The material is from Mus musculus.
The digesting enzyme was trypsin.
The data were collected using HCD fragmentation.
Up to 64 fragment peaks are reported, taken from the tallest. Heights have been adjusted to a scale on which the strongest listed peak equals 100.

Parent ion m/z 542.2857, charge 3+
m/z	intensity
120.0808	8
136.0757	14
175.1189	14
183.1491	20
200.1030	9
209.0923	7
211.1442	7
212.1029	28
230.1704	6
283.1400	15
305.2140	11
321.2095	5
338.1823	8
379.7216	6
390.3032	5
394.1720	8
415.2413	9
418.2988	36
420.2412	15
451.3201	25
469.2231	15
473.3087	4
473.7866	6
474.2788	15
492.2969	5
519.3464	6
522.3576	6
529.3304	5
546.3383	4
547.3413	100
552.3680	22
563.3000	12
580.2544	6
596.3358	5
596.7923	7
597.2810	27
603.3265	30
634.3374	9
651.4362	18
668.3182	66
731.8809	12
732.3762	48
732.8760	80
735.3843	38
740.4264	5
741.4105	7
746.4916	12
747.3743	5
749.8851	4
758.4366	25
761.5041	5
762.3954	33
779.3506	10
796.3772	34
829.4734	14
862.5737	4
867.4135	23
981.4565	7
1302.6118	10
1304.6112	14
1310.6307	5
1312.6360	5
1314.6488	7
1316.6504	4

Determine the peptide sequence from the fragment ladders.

The precursor is at m/z 542.2857, its charge is 3+, and its neutral mass is 1623.835 Da.

y series from the C-terminal end, starting value H2O + H+ (19.018):
y1 175.1189: +156.1011 = R
y2 338.1823: +163.0634 = Y
y3 469.2231: +131.0408 = M
y4 597.2810: +128.0579 = Q
y5 668.3182: +71.0372 = A
y6 796.3772: +128.0590 = Q
y7 867.4135: +71.0363 = A
y8 981.4565: +114.0430 = N
Last y ion to whole peptide (MH+): 643.39 = a stretch that the mass alone does not identify

We read the b series from the N-terminus, starting from a proton (1.007):
b1 418.2988: +417.2915 = L/I with the terminal +304.21
b2 547.3413: +129.0425 = E
b4 758.4366: +211.0953 = a mass that would fit N + P
b5 829.4734: +71.0368 = A

b 547.3413 plus y 981.4565 differs from the neutral mass plus two protons by 97.05 = P

The matching sequence is [TMTpro]-LEPNAQAQMYR, which has a calculated mass of 1623.836 Da. Telling L from I takes more than these masses.

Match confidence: almost certain, 99%
Identified fragments:
136.0757: imm. Y
175.1189: y1
200.1030: internal AQ
212.1029: internal PN
283.1400: internal PNA
305.2140: cleaved tag
338.1823: y2
390.3032: a1
418.2988: b1
469.2231: y3
519.3464: a2
529.3304: b2-H2O
547.3413: b2
580.2544: y4-NH3
597.2810: y4
668.3182: y5
740.4264: b4-H2O
741.4105: b4-NH3
758.4366: b4
779.3506: y6-NH3
796.3772: y6
829.4734: b5
867.4135: y7
981.4565: y8